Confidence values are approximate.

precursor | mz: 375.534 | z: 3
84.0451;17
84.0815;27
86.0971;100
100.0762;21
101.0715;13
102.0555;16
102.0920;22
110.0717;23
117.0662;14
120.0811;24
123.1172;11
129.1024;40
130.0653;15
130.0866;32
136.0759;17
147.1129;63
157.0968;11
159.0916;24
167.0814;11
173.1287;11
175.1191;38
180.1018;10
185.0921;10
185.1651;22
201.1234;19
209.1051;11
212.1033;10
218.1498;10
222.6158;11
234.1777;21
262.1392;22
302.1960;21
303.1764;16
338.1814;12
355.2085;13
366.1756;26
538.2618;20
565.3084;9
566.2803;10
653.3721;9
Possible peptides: {"PSTWAQVHAK": "99%"}
Calculated monoisotopic mass: 1123.5774 Da
Share of listed intensity explained: 41%
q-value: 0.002
Taxon: Caenorhabditis elegans
Observed mass: 1123.580 Da
Order not shown by the fragments: P1-S2, T3-W4, A5-V7
Annotation: y1 147.1129; y1-H2O 129.1024; y1-NH3 130.0866; Imm-K-NH3 84.0815; Imm-W 159.0916; Imm-H 110.0717; y2-NH3 201.1234; Imm-Q-NH3 84.0451; y3 355.2085; Imm-Q 101.0715; y3-NH3 338.1814; b2-H2O 167.0814; a2 157.0968; b2 185.0921; y2 218.1498; y5-NH3 565.3084; y6 653.3721

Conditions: Species in the dataset: Caenorhabditis elegans and Homo sapiens. The sample was digested using trypsin. Spectra were acquired by HCD fragmentation; the instrument was Q Exactive HF.